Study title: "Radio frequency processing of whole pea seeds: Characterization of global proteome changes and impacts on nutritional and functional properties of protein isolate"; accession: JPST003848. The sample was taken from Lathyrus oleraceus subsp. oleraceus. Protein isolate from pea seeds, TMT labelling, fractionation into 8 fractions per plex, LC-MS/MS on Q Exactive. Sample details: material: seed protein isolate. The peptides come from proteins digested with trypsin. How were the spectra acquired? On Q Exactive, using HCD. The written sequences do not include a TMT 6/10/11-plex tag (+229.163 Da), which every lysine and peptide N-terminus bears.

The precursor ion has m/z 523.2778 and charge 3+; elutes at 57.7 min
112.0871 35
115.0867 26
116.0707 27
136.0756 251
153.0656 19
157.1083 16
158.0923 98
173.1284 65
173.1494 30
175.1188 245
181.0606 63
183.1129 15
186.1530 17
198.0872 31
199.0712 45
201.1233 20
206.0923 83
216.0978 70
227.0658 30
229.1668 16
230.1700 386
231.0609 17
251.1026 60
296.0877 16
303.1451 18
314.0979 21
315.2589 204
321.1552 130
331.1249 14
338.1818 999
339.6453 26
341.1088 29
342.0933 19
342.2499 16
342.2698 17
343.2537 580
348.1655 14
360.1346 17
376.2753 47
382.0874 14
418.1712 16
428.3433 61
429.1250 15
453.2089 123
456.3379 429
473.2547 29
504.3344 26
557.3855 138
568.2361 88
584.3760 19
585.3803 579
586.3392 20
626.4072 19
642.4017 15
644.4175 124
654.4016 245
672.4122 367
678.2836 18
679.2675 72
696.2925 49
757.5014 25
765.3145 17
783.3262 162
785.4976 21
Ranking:
- LLESLSQDDYR: almost certain
Mods: only the fixed ones | Elemental formula: C65[13C]4H111N16[15N]O24 | Monoisotopic mass: 1566.8092 Da | Error: +1.5 ppm | Intensity explained: 88% | Measured neutral mass: 1566.812 Da | Order not fixed by the main ion series: none
Ion assignments: 338.1818: y(2) | 343.2537: b(1) | 585.3803: b(3) | 456.3379: b(2) | 230.1700: tag ion | 672.4122: b(4) | 136.0756: imm. Y | 175.1188: y(1) | 654.4016: b(4)-H2O | 315.2589: a(1) | 783.3262: y(6) | 557.3855: a(3) | 321.1552: y(2)-NH3 | 644.4175: a(4) | 453.2089: y(3) | 158.0923: y(1)-NH3 | 568.2361: y(4) | 679.2675: y(5)-NH3 | 216.0978: internal SQ | 173.1284: internal SL-CO | 428.3433: a(2) | 696.2925: y(5) | 112.0871: imm. R-NH3 | 198.0872: internal SQ-H2O | 339.6453: y(5)-H2O²⁺ | 757.5014: a(5) | 785.4976: b(5) | 201.1233: internal SL | 678.2836: y(5)-H2O | 765.3145: y(6)-H2O | 231.0609: internal DD | 157.1083: y(1)-H2O | 183.1129: internal SL-H2O | 331.1249: internal SQD